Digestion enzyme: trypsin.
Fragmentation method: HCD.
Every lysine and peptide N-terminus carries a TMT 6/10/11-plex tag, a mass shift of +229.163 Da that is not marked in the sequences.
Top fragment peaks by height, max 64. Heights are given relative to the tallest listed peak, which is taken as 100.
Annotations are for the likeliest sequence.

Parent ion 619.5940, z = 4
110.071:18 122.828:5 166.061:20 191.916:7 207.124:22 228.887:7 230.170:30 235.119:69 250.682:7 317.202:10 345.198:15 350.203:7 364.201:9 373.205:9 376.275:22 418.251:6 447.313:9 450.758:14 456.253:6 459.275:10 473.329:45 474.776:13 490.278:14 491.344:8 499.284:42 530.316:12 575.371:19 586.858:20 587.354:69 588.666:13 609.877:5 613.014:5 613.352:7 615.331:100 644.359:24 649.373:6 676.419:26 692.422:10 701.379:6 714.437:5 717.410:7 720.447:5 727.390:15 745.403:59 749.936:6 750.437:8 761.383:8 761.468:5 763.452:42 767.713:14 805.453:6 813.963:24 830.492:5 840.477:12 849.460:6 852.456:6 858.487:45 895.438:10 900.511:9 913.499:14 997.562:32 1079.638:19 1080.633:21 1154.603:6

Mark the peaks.
y1 +K 376.28
y2 +P 473.33
y6 913.50
y8^2 +LK 692.42
y9^2 +D 749.94
y10^2 +Q 813.96
y11^3 +H 588.67
b4 615.33
y10-17^2 805.45
int. QDLK 714.44
immonium H 110.07
cleaved tag 230.17
y9^2 isotope 750.44

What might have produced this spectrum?
* AAQDPHQDLKPNNDPK, 99%
Likely also present: SAAANTIPHSTGAAK, charge 3, m/z 619.02; its peaks: y2 447.31, b3 459.28, b4 530.32, y4 575.37, b5 644.36, y5 676.42, b6 745.40, y6 763.45, b7 858.49, y7 900.51, y8 997.56